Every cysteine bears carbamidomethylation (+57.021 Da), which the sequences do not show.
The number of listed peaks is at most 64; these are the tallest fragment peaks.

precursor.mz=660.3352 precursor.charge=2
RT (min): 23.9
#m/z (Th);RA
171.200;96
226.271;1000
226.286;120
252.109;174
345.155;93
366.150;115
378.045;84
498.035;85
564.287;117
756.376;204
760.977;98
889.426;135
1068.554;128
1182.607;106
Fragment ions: 756.376 = y6, 1068.554 = y9 +NVV, 1182.607 = y10 +N, 252.109 = b2 +HN, 366.150 = b3 +N, 564.287 = b5 +VV, 889.426 = b8 +PNN
Likeliest peptide: HNNVVPNNHFK (firm, 99%)
Formula: C58H86N20O16
Matched intensity: 38%
Protein: 60S ribosomal protein L13 (CHLRE_14g630100v5, A8IUV7)
Position in protein: 4-14
Order taken from the database: P6-N8, H9-K11

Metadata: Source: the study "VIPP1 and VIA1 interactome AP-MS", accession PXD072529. Species listed for the study: Synechocystis sp. PCC 6803 and Chlamydomonas reinhardtii. Conditions of this sample: extract: co-immunoprecipitation eluate, in-gel trypsin digest. Proteins were proteolysed with trypsin. Fragmentation technique: HCD.